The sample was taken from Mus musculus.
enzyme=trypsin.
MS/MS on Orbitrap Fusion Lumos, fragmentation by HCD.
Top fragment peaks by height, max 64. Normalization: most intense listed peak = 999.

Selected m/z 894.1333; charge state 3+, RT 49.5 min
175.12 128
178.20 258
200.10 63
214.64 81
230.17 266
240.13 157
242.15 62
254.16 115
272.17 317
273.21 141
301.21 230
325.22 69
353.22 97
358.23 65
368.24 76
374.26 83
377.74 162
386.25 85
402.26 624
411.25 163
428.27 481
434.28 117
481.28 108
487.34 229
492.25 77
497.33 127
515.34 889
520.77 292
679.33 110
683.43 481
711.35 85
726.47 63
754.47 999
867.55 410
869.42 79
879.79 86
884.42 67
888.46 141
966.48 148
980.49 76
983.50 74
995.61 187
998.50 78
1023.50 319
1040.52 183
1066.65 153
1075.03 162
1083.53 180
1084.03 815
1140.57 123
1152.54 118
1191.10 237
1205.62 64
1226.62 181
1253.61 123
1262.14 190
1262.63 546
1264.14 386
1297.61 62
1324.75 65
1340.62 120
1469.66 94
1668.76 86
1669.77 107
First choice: [TMT6plex]-ATIPAALQAQESTEGPGTGQDRPR
Conf.: 0.99
Runners-up: none
Elemental formula: C109[13C]4H187N34[15N]O40; Precursor mass error: +0.1 ppm; Share of listed intensity explained: 70%; From protein: Sterol 26-hydroxylase, mitochondrial (Cyp27a1, Q9DBG1); Position in protein: 32-55; Species: Mus musculus; Neutral mass: 2679.378 Da; Stretches of unproven order: P4-A5, Q10-E11, S12-E14, P16-D21
Peak labels:
175.12 128 y1
178.20 258 ?
200.10 63 internal QA
214.64 81 y3^2+
230.17 266 tag ion
240.13 157 internal PAA
242.15 62 internal LQ
254.16 115 y2-H2O
272.17 317 y2
273.21 141 a1
301.21 230 b1
325.22 69 ?
353.22 97 internal IPAA
358.23 65 ?
368.24 76 ?
374.26 83 a2
377.74 162 ?
386.25 85 ?
402.26 624 b2
411.25 163 y3-NH3
428.27 481 y3
434.28 117 ?
481.28 108 internal PAALQ
487.34 229 a3
492.25 77 y9^2+
497.33 127 b3-H2O
515.34 889 b3
520.77 292 y10^2+
679.33 110 y13^2+
683.43 481 b5
711.35 85 y6-NH3
726.47 63 a6
754.47 999 b6
867.55 410 b7
869.42 79 y8-NH3
879.79 86 ?
884.42 67 ?
888.46 141 prec-NH3^3+
966.48 148 y9-NH3
980.49 76 ?
983.50 74 y9
995.61 187 b8
998.50 78 ?
1023.50 319 y10-NH3
1040.52 183 y10
1066.65 153 b9
1075.03 162 y21-NH3^2+
1083.53 180 y21^2+
1084.03 815 ?
1140.57 123 ?
1152.54 118 y11-NH3
1191.10 237 ?
1205.62 64 ?
1226.62 181 ?
1253.61 123 ?
1262.14 190 ?
1262.63 546 ?
1264.14 386 ?
1297.61 62 ?
1324.75 65 ?
1340.62 120 y13-NH3
1469.66 94 y14-NH3
1668.76 86 y16-NH3
1669.77 107 y16-NH3 13C